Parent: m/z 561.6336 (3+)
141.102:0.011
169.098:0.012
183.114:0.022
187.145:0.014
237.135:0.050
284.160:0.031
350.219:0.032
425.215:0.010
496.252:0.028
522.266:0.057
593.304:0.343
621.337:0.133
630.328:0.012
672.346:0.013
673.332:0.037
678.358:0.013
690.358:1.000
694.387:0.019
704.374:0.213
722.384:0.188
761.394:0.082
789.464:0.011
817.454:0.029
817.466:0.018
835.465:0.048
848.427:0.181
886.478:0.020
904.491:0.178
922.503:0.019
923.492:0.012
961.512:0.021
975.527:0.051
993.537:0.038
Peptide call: VHLGDVTLSAPPAYSR
Match confidence: firm
PTMs: none
Molecular formula: C75H119N21O23
Explained intensity: 95%
Order not shown by the fragments: V1-H2, G4-D5, Y14-R16
Matched peaks:
141.102:0.011 internal-AP-CO
169.098:0.012 internal-AP
183.114:0.022 n/a
187.145:0.014 n/a
237.135:0.050 b(2)
284.160:0.031 n/a
350.219:0.032 b(3)
425.215:0.010 y(3)
496.252:0.028 y(4)
522.266:0.057 b(5)
593.304:0.343 y(5)
621.337:0.133 b(6)
630.328:0.012 n/a
672.346:0.013 y(6)-H2O
673.332:0.037 y(6)-NH3
678.358:0.013 n/a
690.358:1.000 y(6)
694.387:0.019 a(7)
704.374:0.213 b(7)-H2O
722.384:0.188 b(7)
761.394:0.082 y(7)
789.464:0.011 n/a
817.454:0.029 b(8)-H2O
817.466:0.018 n/a
835.465:0.048 b(8)
848.427:0.181 y(8)
886.478:0.020 n/a
904.491:0.178 b(9)-H2O
922.503:0.019 b(9)
923.492:0.012 n/a
961.512:0.021 y(9)
975.527:0.051 b(10)-H2O
993.537:0.038 b(10)

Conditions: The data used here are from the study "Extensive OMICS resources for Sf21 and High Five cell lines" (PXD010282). Species listed for the study: Spodoptera frugiperda and Trichoplusia ni. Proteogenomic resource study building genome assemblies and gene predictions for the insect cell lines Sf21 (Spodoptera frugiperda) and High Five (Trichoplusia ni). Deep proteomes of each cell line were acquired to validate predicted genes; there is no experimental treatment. Sample conditions: strain: High Five; material: cells; extract: tryptic peptides, high pH reversed-phase prefractionated; method: MaxQuant Andromeda peak list, HCD FTMS. Proteins were digested with trypsin. Processing: isotope clusters collapsed and converted to charge 1; other peaks left as measured.